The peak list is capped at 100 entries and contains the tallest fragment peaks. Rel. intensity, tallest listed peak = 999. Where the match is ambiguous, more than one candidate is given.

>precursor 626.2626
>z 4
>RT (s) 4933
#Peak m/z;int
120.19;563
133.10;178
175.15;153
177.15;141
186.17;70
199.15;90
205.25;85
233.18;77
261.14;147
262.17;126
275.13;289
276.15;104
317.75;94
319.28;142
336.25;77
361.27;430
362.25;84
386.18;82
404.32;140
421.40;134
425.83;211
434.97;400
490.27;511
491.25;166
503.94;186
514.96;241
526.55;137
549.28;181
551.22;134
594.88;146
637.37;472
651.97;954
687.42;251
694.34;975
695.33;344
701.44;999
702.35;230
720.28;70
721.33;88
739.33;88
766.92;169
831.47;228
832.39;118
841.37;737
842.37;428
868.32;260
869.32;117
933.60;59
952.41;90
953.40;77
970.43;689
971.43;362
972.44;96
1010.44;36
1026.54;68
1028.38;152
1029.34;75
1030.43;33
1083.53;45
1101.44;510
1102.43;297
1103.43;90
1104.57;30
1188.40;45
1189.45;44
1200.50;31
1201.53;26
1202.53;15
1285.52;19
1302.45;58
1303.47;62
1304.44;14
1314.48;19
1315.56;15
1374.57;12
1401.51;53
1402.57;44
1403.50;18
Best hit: HHEFTSEC[Carbamidomethyl]C[Carbamidomethyl]NVMEFGFESVR, 99%
Chemical formula: C106H152N30O35S3
Theoretical neutral mass: 2501.0199 Da
Share of listed intensity explained: 78%
Bonds covered: 15 of 19
Organism: Danio rerio
Precursor neutral mass: 2501.021 Da
Fragment ions: y1 +R (175.15), y3 +SV (361.27), y4 +E (490.27), y5 +F (637.37), y5 2+ (319.28), y6 +G (694.34), y7 +F (841.37), y7 2+ (421.40), y8 +E (970.43), y9 +M (1101.44), y10 +V (1200.50), b2 +HH (275.13), b4 +EF (551.22), b6 +TS (739.33), b7 +E (868.32), b8 +C[Carbamidomethyl] (1028.38), b8 2+ (514.96), b9 +C[Carbamidomethyl] (1188.40), b9 2+ (594.88), b10 +N (1302.45), b10 2+ (651.97), b11 +V (1401.51), b11 2+ (701.44), b12 2+ +M (766.92), b13 2+ +E (831.47), b15 2+ +FG (933.60), y8-H2O (952.41), y9-H2O (1083.53), b3-H2O (386.18), b6-H2O (721.33), b8-H2O (1010.44), b10 3+ or b7 2+ (434.97), immonium F (120.19), y3 M+1 (362.25), y4 M+1 (491.25), y6 M+1 (695.33), y7 M+1 (842.37), b7 M+1 (869.32), y8 M+1 (971.43), b8 M+1 (1029.34), y9 M+1 (1102.43), y10 M+1 (1201.53), b11 M+1 (1402.57)

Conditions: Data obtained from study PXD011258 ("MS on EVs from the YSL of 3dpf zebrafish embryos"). Organism(s): Danio rerio. The digesting enzyme was trypsin. How were the spectra acquired? On LTQ Orbitrap, using HCD. Low-resolution MS/MS; allow 0.5 m/z on fragment masses.